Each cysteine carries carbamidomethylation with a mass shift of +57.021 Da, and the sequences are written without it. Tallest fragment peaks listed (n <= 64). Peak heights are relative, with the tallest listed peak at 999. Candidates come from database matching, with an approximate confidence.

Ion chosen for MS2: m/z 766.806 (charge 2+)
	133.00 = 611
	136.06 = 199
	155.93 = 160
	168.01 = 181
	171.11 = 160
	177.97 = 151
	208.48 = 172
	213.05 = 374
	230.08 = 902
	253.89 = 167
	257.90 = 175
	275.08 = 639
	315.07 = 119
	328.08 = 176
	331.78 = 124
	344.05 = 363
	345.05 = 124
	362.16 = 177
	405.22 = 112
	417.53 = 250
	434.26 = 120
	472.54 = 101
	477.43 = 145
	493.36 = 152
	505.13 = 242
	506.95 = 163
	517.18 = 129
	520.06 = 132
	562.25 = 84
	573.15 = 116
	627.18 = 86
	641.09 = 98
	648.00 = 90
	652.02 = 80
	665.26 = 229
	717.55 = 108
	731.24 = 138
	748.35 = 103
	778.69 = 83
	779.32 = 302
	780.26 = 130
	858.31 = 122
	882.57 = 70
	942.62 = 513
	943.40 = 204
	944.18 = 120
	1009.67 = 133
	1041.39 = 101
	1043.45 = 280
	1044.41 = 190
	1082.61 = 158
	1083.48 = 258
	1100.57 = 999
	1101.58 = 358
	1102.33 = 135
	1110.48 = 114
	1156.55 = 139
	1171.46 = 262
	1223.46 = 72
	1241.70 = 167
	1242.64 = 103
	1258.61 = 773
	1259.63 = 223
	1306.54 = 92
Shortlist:
1. CNSAGTYNCGLCR, 0.99
PTMs: only the fixed ones | Molecular formula: C58H93N21O22S3 | Calculated monoisotopic mass: 1531.5966 Da | Backbone bonds with an ion: 8 of 12 | From protein: Integrin beta (itgb5, Q1MSX8) | Protein's organism: Danio rerio | Residues whose order the peaks leave open: C1-N2, G10-R13
Assigned peaks: {"133.00": "a1", "136.06": "imm Y", "275.08": "b2", "344.05": "b3-18", "362.16": "b3", "405.22": "a4", "505.13": "y4", "573.15": "b6-18", "665.26": "y5", "779.32": "y6", "780.26": "y6+i", "942.62": "y7", "1043.45": "y8", "1044.41": "y8+i", "1083.48": "y9-17", "1100.57": "y9", "1101.58": "y9+i", "1171.46": "y10", "1258.61": "y11", "1259.63": "y11+i"}

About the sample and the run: Taxon: Danio rerio. Embryos dissociated with collagenase I; exosomes isolated from supernatant by ultracentrifugation; GFP-trap enrichment; nanoLC C18 100 min gradient on Orbitrap Fusion, HCD with ion trap MS2. The protein sample was treated with trypsin for digestion. The instrument in this experiment was LTQ Orbitrap; ions were fragmented by HCD. Low-resolution MS/MS; allow 0.5 m/z on fragment masses.